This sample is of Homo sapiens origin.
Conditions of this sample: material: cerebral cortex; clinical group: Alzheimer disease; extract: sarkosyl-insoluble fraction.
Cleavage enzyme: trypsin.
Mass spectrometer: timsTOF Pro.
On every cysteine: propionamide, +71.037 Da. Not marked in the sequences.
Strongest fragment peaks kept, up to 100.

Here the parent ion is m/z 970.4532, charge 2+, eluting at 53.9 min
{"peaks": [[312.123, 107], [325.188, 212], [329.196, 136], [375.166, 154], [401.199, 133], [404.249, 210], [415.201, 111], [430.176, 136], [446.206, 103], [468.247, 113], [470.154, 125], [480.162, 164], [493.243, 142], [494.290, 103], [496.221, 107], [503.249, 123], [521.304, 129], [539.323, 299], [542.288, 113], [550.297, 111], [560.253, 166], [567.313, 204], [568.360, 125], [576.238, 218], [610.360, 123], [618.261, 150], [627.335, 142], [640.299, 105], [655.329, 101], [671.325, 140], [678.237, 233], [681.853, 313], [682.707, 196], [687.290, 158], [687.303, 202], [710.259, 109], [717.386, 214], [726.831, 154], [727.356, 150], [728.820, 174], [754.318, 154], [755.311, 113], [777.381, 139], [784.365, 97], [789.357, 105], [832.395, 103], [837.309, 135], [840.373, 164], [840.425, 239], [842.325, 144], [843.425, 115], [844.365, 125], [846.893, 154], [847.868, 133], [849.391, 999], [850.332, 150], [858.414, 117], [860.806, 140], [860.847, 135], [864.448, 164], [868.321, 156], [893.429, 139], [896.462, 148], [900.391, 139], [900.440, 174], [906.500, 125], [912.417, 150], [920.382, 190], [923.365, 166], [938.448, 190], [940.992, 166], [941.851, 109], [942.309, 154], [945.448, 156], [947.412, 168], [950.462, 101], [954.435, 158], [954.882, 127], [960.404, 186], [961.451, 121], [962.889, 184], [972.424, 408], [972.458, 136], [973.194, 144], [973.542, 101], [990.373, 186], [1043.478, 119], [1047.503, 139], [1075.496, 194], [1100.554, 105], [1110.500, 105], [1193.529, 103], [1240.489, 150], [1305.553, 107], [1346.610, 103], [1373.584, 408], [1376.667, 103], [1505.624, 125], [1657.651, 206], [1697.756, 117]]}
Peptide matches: {"ELPQVCVGAEGPEGPGCR": 0.90}
Mods: only the fixed ones | Theoretical neutral mass: 1938.8928 Da | Precursor mass error: -0.5 ppm | Matched intensity: 25% | Cleavages seen: 8 of 17 | Organism: Homo sapiens
Assignments:
mz,ion
325.188,int. PQV
468.247,b(4)
503.249,y(4)
539.323,a(5)
550.297,b(5)-17
560.253,y(5)
567.313,b(5)
687.303,y(13)^2+
840.373,y(16)-18^2+
840.425,b(7)
849.391,y(16)^2+
950.462,b(9)-18
961.451,p-18^2+
972.424,y(9)
1043.478,y(10)
1373.584,y(13)
1697.756,y(16)